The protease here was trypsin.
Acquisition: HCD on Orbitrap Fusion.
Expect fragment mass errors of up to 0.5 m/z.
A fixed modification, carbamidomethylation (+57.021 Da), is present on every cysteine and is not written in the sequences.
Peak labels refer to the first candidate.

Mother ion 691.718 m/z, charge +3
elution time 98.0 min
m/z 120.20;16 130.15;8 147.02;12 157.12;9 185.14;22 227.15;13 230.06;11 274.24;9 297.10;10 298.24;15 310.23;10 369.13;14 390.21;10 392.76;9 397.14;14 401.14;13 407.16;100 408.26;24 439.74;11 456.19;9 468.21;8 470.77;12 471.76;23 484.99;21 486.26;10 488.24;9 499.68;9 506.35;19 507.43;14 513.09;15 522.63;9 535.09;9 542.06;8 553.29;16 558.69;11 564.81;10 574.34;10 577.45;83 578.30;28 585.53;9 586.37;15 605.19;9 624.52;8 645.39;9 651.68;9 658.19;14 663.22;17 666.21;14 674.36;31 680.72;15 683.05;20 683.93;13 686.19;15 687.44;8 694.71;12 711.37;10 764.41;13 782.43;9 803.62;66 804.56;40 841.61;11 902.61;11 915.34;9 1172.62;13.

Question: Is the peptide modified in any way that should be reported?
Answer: None to report.

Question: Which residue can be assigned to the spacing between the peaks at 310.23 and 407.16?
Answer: The observed gap, 96.93, agrees with the residue mass of proline (P), 97.05.

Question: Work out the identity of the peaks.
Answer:
y3 407.16
y5 577.45
y7 803.62
y7 13C 804.56
y5 13C 578.30
y3 13C 408.26
b11-H2O^2 484.99
y4 506.35
F immonium 120.20
b13^2 586.37
b9-H2O 764.41
y1 147.02
y8 902.61
b3 230.06
b8 711.37
y2 310.23
b9 782.43
y1-NH3 130.15
b12-H2O^2 542.06

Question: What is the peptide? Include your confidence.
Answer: AGTPAEAIAFGNAVLIAVPYK (99%)

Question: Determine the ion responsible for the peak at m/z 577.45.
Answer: m/z 577.45, ion y5, the last 5 residues (AVPYK), charge 1+.

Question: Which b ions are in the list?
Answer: b3, b8, b9 and b13.

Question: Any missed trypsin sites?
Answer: None present.